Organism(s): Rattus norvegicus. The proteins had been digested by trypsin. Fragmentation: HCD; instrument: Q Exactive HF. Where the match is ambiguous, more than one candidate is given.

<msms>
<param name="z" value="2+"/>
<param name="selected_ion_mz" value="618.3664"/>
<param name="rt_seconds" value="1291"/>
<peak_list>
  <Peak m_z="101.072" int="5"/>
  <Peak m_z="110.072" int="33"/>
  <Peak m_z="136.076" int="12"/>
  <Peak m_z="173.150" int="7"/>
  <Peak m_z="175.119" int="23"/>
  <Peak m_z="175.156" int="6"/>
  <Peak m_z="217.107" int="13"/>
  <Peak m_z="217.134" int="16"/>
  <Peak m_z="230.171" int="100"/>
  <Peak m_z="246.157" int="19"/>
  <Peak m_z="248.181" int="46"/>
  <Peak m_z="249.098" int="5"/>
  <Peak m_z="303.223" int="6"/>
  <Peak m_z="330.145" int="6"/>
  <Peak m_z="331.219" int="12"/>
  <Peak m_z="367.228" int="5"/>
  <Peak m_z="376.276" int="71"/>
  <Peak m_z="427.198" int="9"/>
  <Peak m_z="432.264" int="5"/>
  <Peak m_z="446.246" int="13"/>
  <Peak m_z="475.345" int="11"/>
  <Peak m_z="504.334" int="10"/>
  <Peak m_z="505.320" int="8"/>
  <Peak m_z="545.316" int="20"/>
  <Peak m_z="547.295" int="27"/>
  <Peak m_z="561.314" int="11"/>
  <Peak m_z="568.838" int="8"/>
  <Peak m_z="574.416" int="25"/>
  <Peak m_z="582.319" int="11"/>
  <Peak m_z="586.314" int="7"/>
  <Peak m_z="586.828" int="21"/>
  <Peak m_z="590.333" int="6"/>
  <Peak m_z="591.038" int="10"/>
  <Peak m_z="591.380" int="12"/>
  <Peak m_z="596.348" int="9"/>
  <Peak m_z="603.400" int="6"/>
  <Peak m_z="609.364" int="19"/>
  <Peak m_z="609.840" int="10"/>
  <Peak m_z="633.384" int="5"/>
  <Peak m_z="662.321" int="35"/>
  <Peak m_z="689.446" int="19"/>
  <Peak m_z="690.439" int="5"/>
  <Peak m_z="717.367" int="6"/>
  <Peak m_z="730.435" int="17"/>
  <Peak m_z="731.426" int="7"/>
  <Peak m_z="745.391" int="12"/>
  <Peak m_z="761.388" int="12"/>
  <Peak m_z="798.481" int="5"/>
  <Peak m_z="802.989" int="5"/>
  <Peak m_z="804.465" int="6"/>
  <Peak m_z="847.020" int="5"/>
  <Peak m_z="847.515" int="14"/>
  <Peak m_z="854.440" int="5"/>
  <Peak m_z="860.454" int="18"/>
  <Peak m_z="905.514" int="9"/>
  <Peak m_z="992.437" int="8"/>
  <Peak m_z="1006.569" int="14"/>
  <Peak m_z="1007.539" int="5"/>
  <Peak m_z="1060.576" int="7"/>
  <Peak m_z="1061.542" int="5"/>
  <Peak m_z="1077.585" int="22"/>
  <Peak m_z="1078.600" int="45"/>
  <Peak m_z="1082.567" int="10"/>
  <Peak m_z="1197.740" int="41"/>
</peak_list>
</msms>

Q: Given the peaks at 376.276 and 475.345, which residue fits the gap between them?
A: Spacing 99.069 -> valine (V), residue mass 99.068.

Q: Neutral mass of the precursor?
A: 1234.718 Da, which is the difference m/z − 1.00728 multiplied by 2.

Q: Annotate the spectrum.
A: 376.276: y1 | 475.345: y2 | 574.416: y3 | 689.446: y4 | 804.465: y5 | 905.514: y6 | 331.219: b1 | 432.264: b2 | 547.295: b3 | 662.321: b4 | 761.388: b5 | 860.454: b6 | 303.223: a1 | 609.364: prec-H2O^2+ | 230.171: cleaved tag

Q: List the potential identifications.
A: [TMT6plex]-TTDDVVK[TMT6plex] (almost certain)

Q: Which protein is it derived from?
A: Rab-like protein 6 (Rabl6, A6JT87), residues 89 to 95.